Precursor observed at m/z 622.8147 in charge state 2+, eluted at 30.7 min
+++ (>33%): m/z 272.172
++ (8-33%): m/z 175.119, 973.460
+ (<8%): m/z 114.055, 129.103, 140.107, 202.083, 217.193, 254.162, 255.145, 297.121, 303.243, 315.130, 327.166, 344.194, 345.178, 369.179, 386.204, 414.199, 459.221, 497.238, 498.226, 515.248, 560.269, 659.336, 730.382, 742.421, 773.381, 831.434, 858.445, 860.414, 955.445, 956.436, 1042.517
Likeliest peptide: [Acetyl]-ASNVTNKTDPR (0.99)
Calculated monoisotopic mass: 1243.6157 Da
Measured neutral mass: 1243.615 Da
Residues whose order the peaks leave open: S2-N3, N6-D9
Matched peaks: 114.055: b_1; 175.119: y_1; 202.083: int. SN; 254.162: y_2-H2O; 255.145: y_2-NH3; 272.172: y_2; 297.121: b_3-H2O; 315.130: b_3; 327.166: int. KTD-H2O; 344.194: int. TNK; 345.178: int. KTD; 386.204: a_4; 414.199: b_4; 459.221: int. NKTD; 497.238: b_5-H2O; 515.248: b_5; 730.382: y_6; 831.434: y_7; 955.445: b_9-H2O; 956.436: b_9-NH3; 973.460: b_9

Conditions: The sample derives from Homo sapiens. Experimental condition: strain: U2OS; material: cells (histone gel bands from total extract). Cleaved with trypsin. The peptide ions were fragmented by HCD; the mass spectrometer was Q Exactive HF.